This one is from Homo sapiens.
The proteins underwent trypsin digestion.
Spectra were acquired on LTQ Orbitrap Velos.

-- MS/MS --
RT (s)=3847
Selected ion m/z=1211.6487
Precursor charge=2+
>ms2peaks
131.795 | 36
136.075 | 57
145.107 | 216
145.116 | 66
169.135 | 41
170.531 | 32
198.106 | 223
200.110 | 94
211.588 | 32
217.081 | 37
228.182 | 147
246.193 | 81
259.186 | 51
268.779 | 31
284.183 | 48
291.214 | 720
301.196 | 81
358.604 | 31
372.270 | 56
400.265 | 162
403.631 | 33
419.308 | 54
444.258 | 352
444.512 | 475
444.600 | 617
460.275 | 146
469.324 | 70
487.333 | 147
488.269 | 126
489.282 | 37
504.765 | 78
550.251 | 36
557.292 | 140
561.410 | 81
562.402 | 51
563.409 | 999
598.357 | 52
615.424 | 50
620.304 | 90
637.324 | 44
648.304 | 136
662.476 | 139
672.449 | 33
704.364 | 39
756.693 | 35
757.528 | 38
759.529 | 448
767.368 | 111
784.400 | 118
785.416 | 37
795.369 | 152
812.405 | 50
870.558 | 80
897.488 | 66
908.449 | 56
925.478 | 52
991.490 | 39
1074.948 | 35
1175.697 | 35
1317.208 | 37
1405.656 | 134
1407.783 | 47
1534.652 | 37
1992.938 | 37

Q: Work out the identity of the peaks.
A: 291.214 = y1; 563.409 = y2; 662.476 = y3; 759.529 = y4; 925.478 = b6; 1405.656 = b10; 870.558 = y5-H2O; 488.269 = b3-NH3; 648.304 = b4-NH3; 795.369 = b5-NH3; 908.449 = b6-NH3; 897.488 = a6; 217.081 = TD internal; 372.270 = VK[iTRAQ4plex] internal; 469.324 = PVK[iTRAQ4plex] internal; 598.357 = EPVK[iTRAQ4plex] internal; 136.075 = imm Y; 145.107 = intact tag

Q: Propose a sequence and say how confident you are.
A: [iTRAQ4plex]-RGFC[Carbamidomethyl]FITYTDEEPVK[iTRAQ4plex]K[iTRAQ4plex] (firm, 99%)

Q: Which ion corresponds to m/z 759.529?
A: The ion y4 accounts for m/z 759.529: the last 4 residues (PVKK), charge 1+.

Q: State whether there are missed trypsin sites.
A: n = 2; after R1 and K15.

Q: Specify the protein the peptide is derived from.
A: Heterogeneous nuclear ribonucleoprotein D-like (HNRNPDL, O14979), residues 274 to 289.

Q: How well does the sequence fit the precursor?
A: From the calculated m/z, 1211.6437, an error of +4.2 ppm follows.